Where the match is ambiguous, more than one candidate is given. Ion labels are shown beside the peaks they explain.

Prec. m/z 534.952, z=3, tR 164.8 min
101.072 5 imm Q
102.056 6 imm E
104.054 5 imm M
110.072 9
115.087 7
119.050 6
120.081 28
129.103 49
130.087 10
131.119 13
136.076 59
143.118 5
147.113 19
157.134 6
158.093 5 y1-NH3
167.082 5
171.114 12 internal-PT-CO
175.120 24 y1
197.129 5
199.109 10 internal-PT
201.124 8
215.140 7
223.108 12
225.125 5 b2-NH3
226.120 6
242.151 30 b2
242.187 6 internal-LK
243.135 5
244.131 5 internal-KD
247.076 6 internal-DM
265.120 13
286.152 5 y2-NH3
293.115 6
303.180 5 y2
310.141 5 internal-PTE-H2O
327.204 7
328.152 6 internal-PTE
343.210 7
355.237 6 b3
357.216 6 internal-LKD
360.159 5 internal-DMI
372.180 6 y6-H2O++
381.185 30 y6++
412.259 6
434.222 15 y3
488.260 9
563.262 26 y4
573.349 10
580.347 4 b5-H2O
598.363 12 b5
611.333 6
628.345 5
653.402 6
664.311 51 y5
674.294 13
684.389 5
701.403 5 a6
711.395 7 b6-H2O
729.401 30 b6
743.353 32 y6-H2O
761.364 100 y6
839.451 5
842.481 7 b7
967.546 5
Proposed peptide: LQLKDMIPTEMQR
Certainty: very strong, 99%
PTMs: none
Elemental formula: C68H119N19O21S2
Calculated monoisotopic mass: 1601.8269 Da
Intensity explained: 57%
Cleavages seen: 10 of 12
Protein: Rho guanine nucleotide exchange factor 1 (ARHGEF1, Q92888)
Protein positions: 552-564
Neutral mass: 1601.834 Da
Order not shown by the fragments: L1-Q2, K4-D5

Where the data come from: Taxon: Homo sapiens. Experimental condition: material: cell line; strain: OVCA433. The protease here was trypsin. Acquired with HCD fragmentation.